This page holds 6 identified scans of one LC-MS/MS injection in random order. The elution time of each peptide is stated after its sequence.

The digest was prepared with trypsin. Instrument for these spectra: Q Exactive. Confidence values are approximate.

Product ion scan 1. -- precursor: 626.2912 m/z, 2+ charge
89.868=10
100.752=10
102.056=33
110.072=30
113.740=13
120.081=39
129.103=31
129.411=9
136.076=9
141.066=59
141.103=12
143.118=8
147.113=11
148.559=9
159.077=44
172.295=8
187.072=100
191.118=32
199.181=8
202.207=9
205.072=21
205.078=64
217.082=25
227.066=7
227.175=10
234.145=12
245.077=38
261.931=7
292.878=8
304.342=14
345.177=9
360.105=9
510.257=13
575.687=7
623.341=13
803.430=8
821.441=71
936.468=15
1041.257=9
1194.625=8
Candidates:
1. ADEDPTLFESK: 99%
Assignments:
  102.06 immonium E
  120.08 immonium F
  129.10 y1-18
  147.11 y1
  159.08 a2
  187.07 b2
  234.15 y2
  345.18 y3-18
  360.11 internal DED
  510.26 y4
  623.34 y5
  803.43 y7-18
  821.44 y7
  936.47 y8
Eluted at 51.7 min

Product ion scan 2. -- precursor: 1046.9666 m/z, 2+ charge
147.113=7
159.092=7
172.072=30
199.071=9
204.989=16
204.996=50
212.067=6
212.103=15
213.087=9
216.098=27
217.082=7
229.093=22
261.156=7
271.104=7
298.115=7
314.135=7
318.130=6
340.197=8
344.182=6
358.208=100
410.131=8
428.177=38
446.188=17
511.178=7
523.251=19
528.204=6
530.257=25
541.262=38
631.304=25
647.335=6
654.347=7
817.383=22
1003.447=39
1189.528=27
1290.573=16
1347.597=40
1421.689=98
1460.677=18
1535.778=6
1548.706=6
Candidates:
1. NGGSETSLGTWGEWTGDPNK: 99%
Assignments:
  147.11 y1
  159.09 immonium W
  172.07 b2
  199.07 internal SE-18
  212.07 b3-17
  212.10 internal PN
  213.09 internal DP
  217.08 internal SE
  229.09 b3
  261.16 y2
  298.12 b4-18
  318.13 internal SET
  340.20 y3-18
  358.21 y3
  528.20 b6-18
  530.26 y5
  631.30 y6
  817.38 y7
  1003.45 y9
  1189.53 y10
  1290.57 y11
  1347.60 y12
  1460.68 y13
Eluted at 73.2 min

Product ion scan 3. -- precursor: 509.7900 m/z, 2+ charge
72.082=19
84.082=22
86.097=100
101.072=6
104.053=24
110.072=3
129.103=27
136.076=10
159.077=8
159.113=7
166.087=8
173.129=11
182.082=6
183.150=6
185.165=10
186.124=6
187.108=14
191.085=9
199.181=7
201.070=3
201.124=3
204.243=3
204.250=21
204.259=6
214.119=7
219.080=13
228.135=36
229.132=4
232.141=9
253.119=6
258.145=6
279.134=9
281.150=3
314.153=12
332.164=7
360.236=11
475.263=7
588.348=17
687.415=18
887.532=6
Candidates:
1. MSIVIDGRK: 99%
Assignments:
  72.08 immonium V
  84.08 immonium K-17
  86.10 immonium L/I
  104.05 immonium M
  129.10 y1-18
  173.13 internal SI-28
  191.09 a2
  201.07 b2-18
  201.12 internal SI
  219.08 b2
  229.13 y4-18^2
  314.15 b3-18
  332.16 b3
  360.24 y3
  475.26 y4
  588.35 y5
  687.42 y6
  887.53 y8
Eluted at 43.4 min

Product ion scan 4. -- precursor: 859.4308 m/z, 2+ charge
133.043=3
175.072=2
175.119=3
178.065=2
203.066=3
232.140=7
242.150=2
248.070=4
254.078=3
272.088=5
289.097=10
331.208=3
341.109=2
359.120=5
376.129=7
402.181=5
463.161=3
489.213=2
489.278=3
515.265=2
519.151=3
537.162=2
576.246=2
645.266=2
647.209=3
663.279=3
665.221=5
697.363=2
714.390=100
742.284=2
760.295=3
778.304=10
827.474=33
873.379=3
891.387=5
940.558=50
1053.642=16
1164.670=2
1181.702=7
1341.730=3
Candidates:
1. DSSSC[+57.0215]QIIIPQSAVGR: 99%
Assignments:
  133.04 immonium C(cam)
  175.07 a2
  175.12 y1
  203.07 b2
  232.14 y2
  242.15 internal QI
  248.07 internal SC[+57.0215]
  272.09 b3-18
  289.10 internal C[+57.0215]Q
  331.21 y3
  359.12 b4-18
  376.13 internal SC[+57.0215]Q
  402.18 internal C[+57.0215]QI
  463.16 internal SSC[+57.0215]Q
  489.21 internal SC[+57.0215]QI
  489.28 y5
  515.27 internal C[+57.0215]QII
  519.15 b5-18
  537.16 b5
  647.21 b6-18
  665.22 b6
  697.36 y7-17
  714.39 y7
  760.30 b7-18
  778.30 b7
  827.47 y8
  873.38 b8-18
  891.39 b8
  940.56 y9
  1053.64 y10
  1164.67 y11-17
  1181.70 y11
  1341.73 y12
Eluted at 60.5 min

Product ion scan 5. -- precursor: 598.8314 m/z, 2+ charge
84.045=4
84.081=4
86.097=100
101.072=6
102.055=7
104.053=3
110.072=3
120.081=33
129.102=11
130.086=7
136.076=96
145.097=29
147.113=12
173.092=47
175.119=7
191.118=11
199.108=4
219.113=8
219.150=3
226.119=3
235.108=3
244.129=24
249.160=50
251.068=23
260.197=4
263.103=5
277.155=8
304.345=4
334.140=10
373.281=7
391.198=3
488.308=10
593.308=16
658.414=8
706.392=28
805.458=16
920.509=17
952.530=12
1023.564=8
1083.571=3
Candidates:
1. LYDFAVDLIK: 98%
Assignments:
  84.08 immonium K-17
  86.10 immonium L/I
  120.08 immonium F
  129.10 y1-18
  130.09 y1-17
  136.08 immonium Y
  147.11 y1
  191.12 internal FA-28
  219.11 internal FA
  235.11 internal DF-28
  249.16 a2
  260.20 y2
  263.10 internal DF
  277.16 b2
  334.14 internal DFA
  373.28 y3
  488.31 y4
  658.41 y6
  920.51 y8
  1083.57 y9
Eluted at 88.3 min

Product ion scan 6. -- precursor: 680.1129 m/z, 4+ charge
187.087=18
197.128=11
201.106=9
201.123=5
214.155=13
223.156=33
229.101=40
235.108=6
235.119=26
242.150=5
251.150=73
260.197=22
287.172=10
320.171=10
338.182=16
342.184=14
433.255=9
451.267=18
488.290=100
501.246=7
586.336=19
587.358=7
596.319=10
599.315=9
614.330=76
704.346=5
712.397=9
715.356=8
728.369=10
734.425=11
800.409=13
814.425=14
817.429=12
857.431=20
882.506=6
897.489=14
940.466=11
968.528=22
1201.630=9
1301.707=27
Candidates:
1. HLSLYWGTATTGKPHVAYFVPMIK: 99%
Assignments:
  197.13 internal VP
  201.11 internal PM-28
  201.12 internal LS
  223.16 a2
  229.10 internal PM
  235.11 internal AY
  235.12 internal PH
  251.15 b2
  260.20 y2
  287.17 internal TGK
  320.17 b3-18
  338.18 b3
  342.18 internal PMI
  433.26 b4-18
  451.27 b4
  488.29 y4
  586.34 a5
  587.36 y5
  596.32 b5-18
  614.33 b5
  715.36 internal PHVAYF
  734.43 y6
  800.41 b6
  857.43 b7
  897.49 y7
  940.47 b8-18
  968.53 y8
  1301.71 y11
Eluted at 81.7 min